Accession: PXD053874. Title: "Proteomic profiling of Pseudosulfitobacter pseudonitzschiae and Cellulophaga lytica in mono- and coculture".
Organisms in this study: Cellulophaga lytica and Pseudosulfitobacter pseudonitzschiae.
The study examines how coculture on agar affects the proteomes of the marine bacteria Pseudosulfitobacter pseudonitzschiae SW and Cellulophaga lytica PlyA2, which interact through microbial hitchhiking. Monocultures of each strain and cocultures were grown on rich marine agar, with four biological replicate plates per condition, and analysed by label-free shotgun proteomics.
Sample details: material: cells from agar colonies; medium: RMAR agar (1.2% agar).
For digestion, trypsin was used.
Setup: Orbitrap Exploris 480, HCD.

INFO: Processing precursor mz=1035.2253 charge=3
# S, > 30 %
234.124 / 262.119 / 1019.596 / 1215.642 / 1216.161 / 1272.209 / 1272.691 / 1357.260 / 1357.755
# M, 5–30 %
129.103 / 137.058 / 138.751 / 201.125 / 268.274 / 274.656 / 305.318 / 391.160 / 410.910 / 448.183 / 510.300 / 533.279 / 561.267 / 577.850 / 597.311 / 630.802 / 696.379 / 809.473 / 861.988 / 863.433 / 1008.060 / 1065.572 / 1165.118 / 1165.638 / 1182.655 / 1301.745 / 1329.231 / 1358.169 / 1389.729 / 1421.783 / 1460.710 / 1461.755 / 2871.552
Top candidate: NFEGLITSLNLIAEKYDYPIIVSTHPR
P(correct): 0.90
Calculated mass: 3102.6390 Da | Precursor mass error: +4.9 ppm | Share of listed intensity explained: 58% | Species: Cellulophaga lytica | Observed mass: 3102.654 Da | Order not shown by the fragments: N1-F2, S8-N10, L11-D17, P19-I20, S23-R27
Labelled peaks:
- 201.125: internal SL
- 234.124: a2
- 262.119: b2
- 391.160: b3
- 448.183: b4
- 510.300: y9(2+)
- 561.267: b5
- 597.311: y5
- 696.379: y6
- 809.473: y7
- 1008.060: y17(2+)
- 1019.596: y9
- 1165.118: y20(2+)
- 1165.638: y10-NH3
- 1182.655: y10
- 1215.642: y21(2+)
- 1272.209: y22(2+)
- 1357.260: y24(2+)
- 1357.755: y24(2+) iso1
- 1421.783: y25(2+)